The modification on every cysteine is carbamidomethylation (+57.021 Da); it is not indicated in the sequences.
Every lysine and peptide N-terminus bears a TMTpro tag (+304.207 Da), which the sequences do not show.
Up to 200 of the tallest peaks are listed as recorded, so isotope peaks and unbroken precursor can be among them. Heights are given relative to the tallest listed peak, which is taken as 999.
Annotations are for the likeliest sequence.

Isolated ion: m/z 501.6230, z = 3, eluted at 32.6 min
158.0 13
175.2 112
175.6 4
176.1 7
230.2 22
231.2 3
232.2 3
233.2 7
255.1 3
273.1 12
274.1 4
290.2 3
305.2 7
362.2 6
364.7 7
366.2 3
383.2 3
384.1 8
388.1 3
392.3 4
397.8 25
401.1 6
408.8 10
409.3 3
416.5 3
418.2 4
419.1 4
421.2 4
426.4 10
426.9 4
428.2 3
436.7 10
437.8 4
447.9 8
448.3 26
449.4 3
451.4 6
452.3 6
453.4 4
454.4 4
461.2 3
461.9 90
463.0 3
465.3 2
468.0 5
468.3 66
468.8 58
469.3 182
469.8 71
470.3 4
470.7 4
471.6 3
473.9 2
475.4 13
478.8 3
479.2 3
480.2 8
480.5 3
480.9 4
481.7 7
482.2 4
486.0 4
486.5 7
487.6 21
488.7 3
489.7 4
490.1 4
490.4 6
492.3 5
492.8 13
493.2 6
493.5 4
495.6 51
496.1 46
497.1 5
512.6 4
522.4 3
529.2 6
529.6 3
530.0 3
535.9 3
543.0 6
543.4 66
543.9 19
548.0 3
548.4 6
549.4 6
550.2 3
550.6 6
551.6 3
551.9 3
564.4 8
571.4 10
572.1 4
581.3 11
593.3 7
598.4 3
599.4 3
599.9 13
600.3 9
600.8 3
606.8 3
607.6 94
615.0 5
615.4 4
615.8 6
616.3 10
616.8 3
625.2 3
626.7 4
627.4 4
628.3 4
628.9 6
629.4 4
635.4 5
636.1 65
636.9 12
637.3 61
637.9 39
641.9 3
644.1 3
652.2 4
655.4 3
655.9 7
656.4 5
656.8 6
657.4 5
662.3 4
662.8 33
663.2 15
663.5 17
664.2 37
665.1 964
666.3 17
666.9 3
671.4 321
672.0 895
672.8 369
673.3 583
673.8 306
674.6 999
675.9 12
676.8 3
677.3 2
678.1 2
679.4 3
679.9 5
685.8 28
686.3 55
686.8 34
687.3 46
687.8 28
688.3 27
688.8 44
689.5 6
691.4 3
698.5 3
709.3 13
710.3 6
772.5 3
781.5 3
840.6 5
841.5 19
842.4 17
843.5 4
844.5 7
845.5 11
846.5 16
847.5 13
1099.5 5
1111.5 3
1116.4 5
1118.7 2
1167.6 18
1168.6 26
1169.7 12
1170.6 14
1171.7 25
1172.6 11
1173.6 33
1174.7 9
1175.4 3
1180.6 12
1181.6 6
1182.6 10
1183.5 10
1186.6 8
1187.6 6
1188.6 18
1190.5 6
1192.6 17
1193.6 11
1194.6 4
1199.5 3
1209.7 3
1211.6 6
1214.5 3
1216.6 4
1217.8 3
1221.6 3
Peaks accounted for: 175.2 y1 +R, 397.8 b2^2 +GK, 461.9 b4^2 +GA, 543.4 b5^2 +Y, 607.6 b6^2 +Q, 665.1 b7^2 +D
Ranking:
1. GKGAYQDR (prob. 98%)
Modified residues: only the fixed ones; Elemental formula: C53[13C]14H109N15[15N]4O19; Error: -1.8 ppm; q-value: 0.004; Source protein: T-complex protein 1 subunit delta (CCT4, P50991); Protein positions: 20-27; Precursor neutral mass: 1501.847 Da

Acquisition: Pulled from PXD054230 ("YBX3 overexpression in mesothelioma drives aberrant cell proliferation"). The biological source of the sample is Homo sapiens. Recorded for this sample: material: cultured cells; mixed conditions: mesothelioma patient-derived cell lines 7T, 8T, 13T and healthy primary control cells. The digesting enzyme was trypsin. Precursors were fragmented using CID; instrument: Orbitrap Fusion Lumos. Fragments were measured at unit resolution, so match them within 0.5 m/z.